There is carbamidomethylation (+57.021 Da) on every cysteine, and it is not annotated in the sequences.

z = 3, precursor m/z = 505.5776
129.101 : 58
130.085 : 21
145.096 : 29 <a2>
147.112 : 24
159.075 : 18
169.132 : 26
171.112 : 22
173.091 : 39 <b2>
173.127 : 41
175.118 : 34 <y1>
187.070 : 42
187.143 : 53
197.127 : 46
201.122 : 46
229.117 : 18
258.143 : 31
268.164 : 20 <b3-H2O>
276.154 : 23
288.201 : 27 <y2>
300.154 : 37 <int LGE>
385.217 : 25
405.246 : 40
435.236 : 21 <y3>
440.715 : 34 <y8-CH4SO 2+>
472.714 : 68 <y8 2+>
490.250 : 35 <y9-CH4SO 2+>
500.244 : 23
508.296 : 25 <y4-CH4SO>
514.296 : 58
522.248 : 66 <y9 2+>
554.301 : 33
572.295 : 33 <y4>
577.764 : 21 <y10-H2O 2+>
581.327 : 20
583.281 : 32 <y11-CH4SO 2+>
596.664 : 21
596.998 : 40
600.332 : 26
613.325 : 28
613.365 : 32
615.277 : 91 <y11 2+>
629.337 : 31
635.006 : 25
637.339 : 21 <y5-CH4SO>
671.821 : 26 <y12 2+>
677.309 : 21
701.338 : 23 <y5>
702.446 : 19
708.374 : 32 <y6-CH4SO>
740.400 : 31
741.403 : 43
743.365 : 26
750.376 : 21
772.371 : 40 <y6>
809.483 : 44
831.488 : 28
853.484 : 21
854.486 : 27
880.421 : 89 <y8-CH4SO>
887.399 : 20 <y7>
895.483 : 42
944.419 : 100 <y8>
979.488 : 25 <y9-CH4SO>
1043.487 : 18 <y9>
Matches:
#1 ATLGEVGN(deam)AEHM(ox)LR - 98%
Modifications: deamidation on N8 and oxidation on M12; Formula: C62H103N19O23S; Backbone bonds with an ion: 11 of 13; Observed mass: 1513.711 Da; Order not shown by the fragments: A1-T2, G4-E5

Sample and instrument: Proteins were cut into peptides with trypsin. Recorded with HCD fragmentation (instrument: Orbitrap Fusion Lumos).